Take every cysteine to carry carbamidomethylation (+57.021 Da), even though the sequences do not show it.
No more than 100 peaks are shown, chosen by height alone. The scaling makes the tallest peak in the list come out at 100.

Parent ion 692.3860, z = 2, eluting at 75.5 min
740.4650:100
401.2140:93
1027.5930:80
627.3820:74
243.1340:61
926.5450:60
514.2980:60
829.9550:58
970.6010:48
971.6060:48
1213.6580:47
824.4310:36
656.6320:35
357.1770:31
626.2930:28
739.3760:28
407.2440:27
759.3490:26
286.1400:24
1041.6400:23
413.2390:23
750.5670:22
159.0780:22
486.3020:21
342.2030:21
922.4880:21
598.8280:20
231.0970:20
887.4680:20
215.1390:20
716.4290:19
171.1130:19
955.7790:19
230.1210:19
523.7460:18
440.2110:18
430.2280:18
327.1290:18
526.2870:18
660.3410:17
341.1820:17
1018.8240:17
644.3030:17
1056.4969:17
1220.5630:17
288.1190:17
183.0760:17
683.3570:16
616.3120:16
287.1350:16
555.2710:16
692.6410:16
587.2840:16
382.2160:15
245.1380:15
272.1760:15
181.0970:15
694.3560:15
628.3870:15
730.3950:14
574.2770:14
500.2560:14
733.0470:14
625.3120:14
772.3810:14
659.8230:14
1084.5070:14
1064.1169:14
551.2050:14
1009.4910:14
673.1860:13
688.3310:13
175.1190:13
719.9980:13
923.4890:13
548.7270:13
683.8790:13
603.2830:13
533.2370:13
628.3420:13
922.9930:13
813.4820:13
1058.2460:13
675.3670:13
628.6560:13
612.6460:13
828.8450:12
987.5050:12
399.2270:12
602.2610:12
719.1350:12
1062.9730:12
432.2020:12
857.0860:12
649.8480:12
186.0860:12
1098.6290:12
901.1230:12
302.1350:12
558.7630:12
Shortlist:
1. GIDATWILLPER - 99%
Elemental formula: C64H102N16O18; Theoretical neutral mass: 1382.7558 Da; Bonds covered: 9 of 11; Source protein: phosphatidylserine decarboxylase (TGME49_269920, S8F4I9); Protein's organism: Toxoplasma gondii; Measured neutral mass: 1382.757 Da
Fragment matches: b2 (171.1130); y1 (175.1190); b3 (286.1400); y2-NH3 (287.1350); internal DAT (288.1190); b4 (357.1770); y3 (401.2140); b5-H2O (440.2110); y4 (514.2980); a6 (616.3120); b6-H2O (626.2930); y5 (627.3820); y5 M+1 (628.3870); b6 (644.3030); b7-H2O (739.3760); y6 (740.4650); y7 (926.5450); y8 (1027.5930); y9 (1098.6290); y10 (1213.6580)

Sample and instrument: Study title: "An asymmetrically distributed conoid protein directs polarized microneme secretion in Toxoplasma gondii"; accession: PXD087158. The sample analysed here came from Toxoplasma gondii ME49. Recorded for this sample: extract: streptavidin enrichment of biotinylated proteins, in-gel tryptic digest. The protein sample was treated with trypsin for digestion.